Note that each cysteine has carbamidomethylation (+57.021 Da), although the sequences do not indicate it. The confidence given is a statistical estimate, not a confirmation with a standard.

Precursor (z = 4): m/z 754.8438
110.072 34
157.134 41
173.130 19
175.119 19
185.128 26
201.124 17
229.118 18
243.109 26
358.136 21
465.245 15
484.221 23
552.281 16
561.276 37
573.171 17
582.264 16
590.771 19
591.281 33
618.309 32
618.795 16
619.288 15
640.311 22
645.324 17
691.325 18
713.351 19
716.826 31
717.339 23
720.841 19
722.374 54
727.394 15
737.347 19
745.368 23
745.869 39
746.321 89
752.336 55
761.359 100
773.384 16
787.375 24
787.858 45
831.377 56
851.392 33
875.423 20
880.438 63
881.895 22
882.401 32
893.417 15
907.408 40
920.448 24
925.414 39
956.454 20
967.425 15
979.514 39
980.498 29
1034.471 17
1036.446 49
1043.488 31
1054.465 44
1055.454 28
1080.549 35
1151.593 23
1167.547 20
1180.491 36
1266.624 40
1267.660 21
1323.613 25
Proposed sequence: ALCHPSSVDSLSTSAATEDHVSM(ox)GGWAAR
Posterior probability: 0.90
Mods: oxidation on M23 | Elemental formula: C124H194N38O46S2 | Matched intensity: 32% | Backbone bonds with an ion: 11 of 28 | Taxon: Homo sapiens | Precursor neutral mass: 3015.346 Da | Residues the ladder does not order: A1-L2, C3-D9, T17-V21, S22-A28
Assignments:
110.072 34 imm(H)
157.134 41 a2
173.130 19 ?
175.119 19 y1
185.128 26 b2
201.124 17 ?
229.118 18 ?
243.109 26 ?
358.136 21 ?
465.245 15 ?
484.221 23 b9^2+
552.281 16 ?
561.276 37 ?
573.171 17 ?
582.264 16 ?
590.771 19 ?
591.281 33 ?
618.309 32 ?
618.795 16 b12-H2O^2+
619.288 15 ?
640.311 22 ?
645.324 17 ?
691.325 18 ?
713.351 19 ?
716.826 31 y13^2+
717.339 23 ?
720.841 19 ?
722.374 54 ?
727.394 15 ?
737.347 19 ?
745.368 23 ?
745.869 39 ?
746.321 89 ?
752.336 55 y14^2+
761.359 100 ?
773.384 16 ?
787.375 24 ?
787.858 45 y15^2+
831.377 56 y16^2+
851.392 33 y8
875.423 20 ?
880.438 63 ?
881.895 22 y17^2+
882.401 32 y17^2+ 13C
893.417 15 y18-CH4SO^2+
907.408 40 ?
920.448 24 ?
925.414 39 y18^2+
956.454 20 ?
967.425 15 b9
979.514 39 ?
980.498 29 ?
1034.471 17 ?
1036.446 49 b10-H2O
1043.488 31 ?
1054.465 44 b10
1055.454 28 ?
1080.549 35 ?
1151.593 23 ?
1167.547 20 b11
1180.491 36 ?
1266.624 40 ?
1267.660 21 ?
1323.613 25 ?
Another precursor seems to contribute: NQDATVYVGGLDEK/2 at m/z 754.87, with b2 243.109, b3 358.136, y6 618.309, y8 880.438, y9 979.514, y11 1151.593, y12 1266.624

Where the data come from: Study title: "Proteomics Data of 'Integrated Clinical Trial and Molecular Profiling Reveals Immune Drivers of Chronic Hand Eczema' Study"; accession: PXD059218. Species sampled: Homo sapiens. This study profiled chronic hand eczema patients and ran a placebo-controlled trial of dupilumab over 16 weeks. Shotgun proteomics was done on lesional skin biopsies at baseline and week 16, and on serum from patients and healthy donors. Recorded for this sample: material: skin. Proteolysis: trypsin. Setup: Orbitrap Exploris 480, HCD.